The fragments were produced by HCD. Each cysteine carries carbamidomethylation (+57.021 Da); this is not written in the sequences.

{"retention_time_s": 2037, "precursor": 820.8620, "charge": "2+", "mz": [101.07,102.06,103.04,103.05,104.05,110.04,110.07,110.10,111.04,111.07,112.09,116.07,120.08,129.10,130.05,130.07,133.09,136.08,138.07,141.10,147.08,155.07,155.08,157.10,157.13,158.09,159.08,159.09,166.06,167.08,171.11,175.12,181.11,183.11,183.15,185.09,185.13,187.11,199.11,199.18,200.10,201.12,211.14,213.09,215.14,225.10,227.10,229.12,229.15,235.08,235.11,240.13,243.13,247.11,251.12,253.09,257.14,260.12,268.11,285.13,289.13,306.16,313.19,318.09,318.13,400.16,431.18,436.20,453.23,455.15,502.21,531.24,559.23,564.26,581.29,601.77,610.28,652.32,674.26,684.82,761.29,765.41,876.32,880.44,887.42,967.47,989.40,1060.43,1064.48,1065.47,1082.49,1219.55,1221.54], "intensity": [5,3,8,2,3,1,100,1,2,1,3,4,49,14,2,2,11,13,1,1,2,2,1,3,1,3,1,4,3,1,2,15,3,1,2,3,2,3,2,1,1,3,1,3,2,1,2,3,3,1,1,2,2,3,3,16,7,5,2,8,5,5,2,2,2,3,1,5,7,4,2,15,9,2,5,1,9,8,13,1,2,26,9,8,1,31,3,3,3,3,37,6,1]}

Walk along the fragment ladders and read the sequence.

A neutral mass of 1639.709 Da follows from the precursor at m/z 820.8620 with charge 2+.

From the C-terminus, the y series, with water plus one proton (19.018) as its origin:
y1 175.12: +156.10 = R
y2 306.16: +131.04 = M
y3 453.23: +147.07 = F
y4 581.29: +128.06 = Q
y5 652.32: +71.03 = A
y6 765.41: +113.09 = L/I
y7 880.44: +115.03 = D
y8 967.47: +87.03 = S
y9 1082.49: +115.02 = D
y10 1219.55: +137.06 = H
From the last y ion up to MH+: 421.17 = a gap of unknown composition

b series read N-terminus first; origin at a proton (1.007):
b 559.23: +558.22 = a gap of unknown composition
b 674.26: +115.03 = D
b 761.29: +87.03 = S
b 876.32: +115.03 = D
b 989.40: +113.08 = L/I
b 1060.43: +71.03 = A

Partial sequence: (421.17 Da)HDSDLAQFMR. L stands for leucine or isoleucine, which have the same mass.

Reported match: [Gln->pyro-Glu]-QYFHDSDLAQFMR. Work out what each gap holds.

421.17 Da is [Gln->pyro-Glu]-QYF, whose residues add up to 421.164.
Its calculated mass is 1639.709 Da, and the precursor gives 1639.709.

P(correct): 99%
Fragment matches: 110.07 is imm H | 120.08 is imm F | 1082.49 is y9 | 967.47 is y8 | 765.41 is y6 | 253.09 is int(HD) | 531.24 is a4 | 175.12 is y1 | 136.08 is imm Y | 674.26 is b5 | 610.28 is y10++ | 876.32 is b7 | 559.23 is b4 | 652.32 is y5 | 285.13 is int(FH) | 880.44 is y7 | 453.23 is y3 | 257.14 is int(FH-CO) | 1219.55 is y10 | 581.29 is y4 | 306.16 is y2 | 436.20 is y3-NH3 | 289.13 is y2-NH3 | 101.07 is imm Q | 455.15 is int(HDSD) | 1065.47 is y9-NH3 | 201.12 is int(DL-CO) | 247.11 is a2 | 1064.48 is y9-H2O | 989.40 is b8 | 229.12 is int(DL) | 1060.43 is b9 | 400.16 is int(FHD) | 112.09 is imm R-NH3 | 104.05 is imm M | 158.09 is y1-NH3 | 318.09 is int(DSD) | 564.26 is y4-NH3 | 761.29 is b6 | 185.13 is int(LA) | 313.19 is int(LAQ) | 431.18 is int(DSDL) | 200.10 is int(AQ) | 225.10 is int(HD-CO) | 157.13 is int(LA-CO)